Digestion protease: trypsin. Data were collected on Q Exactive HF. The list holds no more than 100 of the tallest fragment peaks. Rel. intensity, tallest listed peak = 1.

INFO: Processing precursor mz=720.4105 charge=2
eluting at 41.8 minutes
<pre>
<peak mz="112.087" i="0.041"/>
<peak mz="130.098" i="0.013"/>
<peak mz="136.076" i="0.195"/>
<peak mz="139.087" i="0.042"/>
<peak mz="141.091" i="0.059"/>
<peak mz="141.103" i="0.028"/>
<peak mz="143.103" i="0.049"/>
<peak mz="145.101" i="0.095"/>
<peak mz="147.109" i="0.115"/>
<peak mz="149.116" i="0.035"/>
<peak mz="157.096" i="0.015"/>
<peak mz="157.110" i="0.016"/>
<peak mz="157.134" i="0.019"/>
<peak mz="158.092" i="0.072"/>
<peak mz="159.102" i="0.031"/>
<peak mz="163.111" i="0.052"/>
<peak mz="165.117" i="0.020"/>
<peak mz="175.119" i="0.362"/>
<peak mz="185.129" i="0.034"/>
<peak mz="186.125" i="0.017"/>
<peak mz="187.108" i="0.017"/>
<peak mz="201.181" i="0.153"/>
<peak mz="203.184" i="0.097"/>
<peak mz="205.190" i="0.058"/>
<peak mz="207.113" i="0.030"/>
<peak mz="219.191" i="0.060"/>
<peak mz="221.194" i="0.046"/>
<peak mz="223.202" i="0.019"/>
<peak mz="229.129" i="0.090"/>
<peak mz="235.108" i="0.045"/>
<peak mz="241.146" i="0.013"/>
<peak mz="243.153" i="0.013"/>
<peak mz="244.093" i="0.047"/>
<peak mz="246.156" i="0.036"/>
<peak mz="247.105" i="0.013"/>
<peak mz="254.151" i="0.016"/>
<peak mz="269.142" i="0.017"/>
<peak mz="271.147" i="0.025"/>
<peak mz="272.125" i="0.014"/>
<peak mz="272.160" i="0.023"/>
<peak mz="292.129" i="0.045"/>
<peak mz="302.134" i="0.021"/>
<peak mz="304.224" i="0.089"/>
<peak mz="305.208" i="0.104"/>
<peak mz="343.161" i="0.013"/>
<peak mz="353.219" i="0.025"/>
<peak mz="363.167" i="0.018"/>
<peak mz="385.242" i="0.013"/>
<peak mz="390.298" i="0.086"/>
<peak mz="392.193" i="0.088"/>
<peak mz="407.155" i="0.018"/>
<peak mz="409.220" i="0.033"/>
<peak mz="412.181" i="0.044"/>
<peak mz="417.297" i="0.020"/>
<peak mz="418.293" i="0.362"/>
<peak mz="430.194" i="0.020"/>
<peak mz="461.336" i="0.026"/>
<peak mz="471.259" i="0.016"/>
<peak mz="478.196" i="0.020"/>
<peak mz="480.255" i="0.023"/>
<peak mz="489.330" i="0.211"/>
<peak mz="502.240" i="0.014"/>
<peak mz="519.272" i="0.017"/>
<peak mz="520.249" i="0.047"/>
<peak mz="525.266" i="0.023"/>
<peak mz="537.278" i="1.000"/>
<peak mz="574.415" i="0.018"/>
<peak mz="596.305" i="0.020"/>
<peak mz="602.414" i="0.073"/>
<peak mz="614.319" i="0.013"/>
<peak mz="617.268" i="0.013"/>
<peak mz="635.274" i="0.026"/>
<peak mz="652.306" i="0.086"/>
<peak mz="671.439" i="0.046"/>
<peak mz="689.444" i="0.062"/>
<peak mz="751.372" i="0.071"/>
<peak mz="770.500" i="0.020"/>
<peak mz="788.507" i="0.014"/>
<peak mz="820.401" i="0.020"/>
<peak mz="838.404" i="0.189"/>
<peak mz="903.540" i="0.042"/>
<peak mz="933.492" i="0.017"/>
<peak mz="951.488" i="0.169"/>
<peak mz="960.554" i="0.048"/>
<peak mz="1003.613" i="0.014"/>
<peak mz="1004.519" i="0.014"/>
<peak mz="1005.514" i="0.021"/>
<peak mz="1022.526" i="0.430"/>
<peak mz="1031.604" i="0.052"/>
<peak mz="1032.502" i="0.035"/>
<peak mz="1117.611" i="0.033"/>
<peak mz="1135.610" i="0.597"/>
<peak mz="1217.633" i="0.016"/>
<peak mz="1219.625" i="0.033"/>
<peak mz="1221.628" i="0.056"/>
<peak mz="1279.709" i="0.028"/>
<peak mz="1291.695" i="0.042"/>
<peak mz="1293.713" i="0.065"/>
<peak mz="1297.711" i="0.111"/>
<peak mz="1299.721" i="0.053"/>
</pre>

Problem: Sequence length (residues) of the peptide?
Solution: Peptide length = 11 residues.

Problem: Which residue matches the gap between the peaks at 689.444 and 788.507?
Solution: A gap of 99.063 fits valine (V), residue mass 99.068.

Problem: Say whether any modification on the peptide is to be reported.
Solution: Yes, report an iTRAQ 8-plex tag on the N-terminus.

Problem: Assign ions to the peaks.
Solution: 112.087 Imm-R-NH3 | 136.076 Imm-Y | 157.110 y1-H2O | 157.134 int(AL-CO) | 158.092 y1-NH3 | 175.119 y1 | 185.129 int(AL) | 187.108 int(SV) | 207.113 int(AY-CO) | 229.129 y2-NH3 | 235.108 int(AY) | 244.093 int(DGA) | 246.156 y2 | 254.151 int(ALS-H2O) | 269.142 y5²⁺ | 272.125 int(VDG) | 272.160 int(ALS) | 292.129 int(GAY) | 302.134 int(SVD) | 343.161 int(VDGA) | 363.167 int(GAYA) | 390.298 a1 | 392.193 y3-NH3 | 407.155 int(DGAY) | 409.220 y3 | 418.293 b1 | 461.336 a2 | 480.255 y4 | 489.330 b2 | 520.249 y5-NH3 | 537.278 y5 | 574.415 a3 | 602.414 b3 | 635.274 y6-NH3 | 652.306 y6 | 671.439 b4-H2O | 689.444 b4 | 751.372 y7 | 770.500 b5-H2O | 788.507 b5 | 820.401 y8-H2O | 838.404 y8 | 903.540 b6 | 951.488 y9 | 960.554 b7 | 1003.613 a8 | 1004.519 y10-H2O | 1022.526 y10 | 1031.604 b8

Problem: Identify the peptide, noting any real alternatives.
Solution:
  (+304.21)-LALSVDGAYAR (prob. 99%)